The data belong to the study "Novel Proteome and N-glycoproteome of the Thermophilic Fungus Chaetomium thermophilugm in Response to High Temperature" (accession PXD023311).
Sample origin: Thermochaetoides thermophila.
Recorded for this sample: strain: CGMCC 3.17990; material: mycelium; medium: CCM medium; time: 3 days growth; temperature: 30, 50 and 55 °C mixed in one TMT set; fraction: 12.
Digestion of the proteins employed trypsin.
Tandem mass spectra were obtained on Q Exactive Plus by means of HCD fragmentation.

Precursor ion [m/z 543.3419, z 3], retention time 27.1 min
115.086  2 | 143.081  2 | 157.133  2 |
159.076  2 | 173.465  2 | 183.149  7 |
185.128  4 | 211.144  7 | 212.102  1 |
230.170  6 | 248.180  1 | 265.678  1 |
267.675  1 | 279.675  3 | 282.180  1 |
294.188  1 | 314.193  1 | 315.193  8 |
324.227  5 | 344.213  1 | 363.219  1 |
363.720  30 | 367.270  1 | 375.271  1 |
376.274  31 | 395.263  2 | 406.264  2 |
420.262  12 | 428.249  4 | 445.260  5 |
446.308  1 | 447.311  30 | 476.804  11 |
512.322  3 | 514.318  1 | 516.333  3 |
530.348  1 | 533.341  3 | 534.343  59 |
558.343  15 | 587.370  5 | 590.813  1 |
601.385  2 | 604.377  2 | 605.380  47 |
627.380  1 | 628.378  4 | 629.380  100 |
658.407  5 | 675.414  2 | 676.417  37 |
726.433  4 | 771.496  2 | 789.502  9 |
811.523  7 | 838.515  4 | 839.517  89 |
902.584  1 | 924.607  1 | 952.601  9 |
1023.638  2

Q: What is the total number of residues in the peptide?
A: Its length is 12 residues.

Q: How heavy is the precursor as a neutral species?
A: 1627.004 Da, from (m/z − 1.00728) × 3.

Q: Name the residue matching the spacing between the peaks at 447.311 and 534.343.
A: Gap of 87.032 observed, consistent with residue mass 87.032 for serine (S).

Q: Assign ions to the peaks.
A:
376.274,y1
447.311,y2
534.343,y3
267.675,y3++
605.380,y4
676.417,y5
789.502,y6
902.584,y7
344.213,b1
445.260,b2
558.343,b3
629.380,b4
726.433,b5
839.517,b6
952.601,b7
1023.638,b8
516.333,y3-H2O
587.370,y4-H2O
294.188,y4-H2O++
658.407,y5-H2O
771.496,y6-H2O
530.348,a3
601.385,a4
811.523,a6
924.607,a7
115.086,internal AA-CO
143.081,internal AA
157.133,internal LA-CO
159.076,internal AS
183.149,internal PL-CO
185.128,internal LA
211.144,internal PL
282.180,internal LAP
324.227,internal PLL
395.263,internal LAPL
230.170,intact tag

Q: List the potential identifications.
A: (tmt)-NTLAPLLAASAK(tmt), 99%